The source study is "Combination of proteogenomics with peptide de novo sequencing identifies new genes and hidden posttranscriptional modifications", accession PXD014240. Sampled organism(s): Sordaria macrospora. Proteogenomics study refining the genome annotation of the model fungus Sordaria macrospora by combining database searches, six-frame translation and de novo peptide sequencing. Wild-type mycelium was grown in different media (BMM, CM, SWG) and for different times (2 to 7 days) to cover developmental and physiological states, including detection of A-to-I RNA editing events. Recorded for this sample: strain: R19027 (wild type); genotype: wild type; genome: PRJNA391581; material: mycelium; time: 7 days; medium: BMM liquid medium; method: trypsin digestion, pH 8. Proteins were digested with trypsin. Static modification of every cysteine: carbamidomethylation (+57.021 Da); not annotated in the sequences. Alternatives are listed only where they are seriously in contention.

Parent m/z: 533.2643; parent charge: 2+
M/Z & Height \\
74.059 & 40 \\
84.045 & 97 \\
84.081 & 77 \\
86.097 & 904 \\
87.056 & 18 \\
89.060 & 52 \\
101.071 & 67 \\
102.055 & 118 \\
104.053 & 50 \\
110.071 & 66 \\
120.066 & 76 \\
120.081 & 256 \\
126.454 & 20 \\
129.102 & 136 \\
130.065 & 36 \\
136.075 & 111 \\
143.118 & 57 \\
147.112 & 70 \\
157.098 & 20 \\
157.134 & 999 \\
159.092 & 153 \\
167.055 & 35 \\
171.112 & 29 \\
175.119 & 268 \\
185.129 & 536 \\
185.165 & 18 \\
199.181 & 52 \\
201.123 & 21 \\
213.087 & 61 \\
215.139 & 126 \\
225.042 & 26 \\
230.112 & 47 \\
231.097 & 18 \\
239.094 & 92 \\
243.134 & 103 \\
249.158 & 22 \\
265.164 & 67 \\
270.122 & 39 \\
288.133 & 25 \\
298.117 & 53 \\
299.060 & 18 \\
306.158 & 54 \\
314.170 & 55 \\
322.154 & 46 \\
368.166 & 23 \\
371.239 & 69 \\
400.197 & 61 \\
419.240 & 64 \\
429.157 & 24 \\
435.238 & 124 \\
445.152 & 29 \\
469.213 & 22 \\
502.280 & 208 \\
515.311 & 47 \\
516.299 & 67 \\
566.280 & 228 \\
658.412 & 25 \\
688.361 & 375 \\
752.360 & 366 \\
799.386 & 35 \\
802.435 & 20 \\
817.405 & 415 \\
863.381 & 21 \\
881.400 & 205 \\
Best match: ALEWMLM(+15.99)R (prob. 0.80); or ALEWM(+15.99)LMR (prob. 0.20)
Localization is not certain.
Neutral mass: 1064.514 Da
Peak identities, taking the likeliest candidate: 84.045 E-H2O immonium, 86.097 L/I immonium, 102.055 E immonium, 104.053 M immonium, 157.134 a2+, 159.092 W immonium, 175.119 y1+, 185.129 b2+, 215.139 internal-LE-CO, 243.134 internal-LE, 314.170 b3+, 322.154 y2+, 368.166 y5-NH3++, 371.239 y3-CH4SO+, 435.238 y3+, 502.280 y4-CH4SO+, 566.280 y4+, 688.361 y5-CH4SO+, 752.360 y5+, 817.405 y6-CH4SO+, 881.400 y6+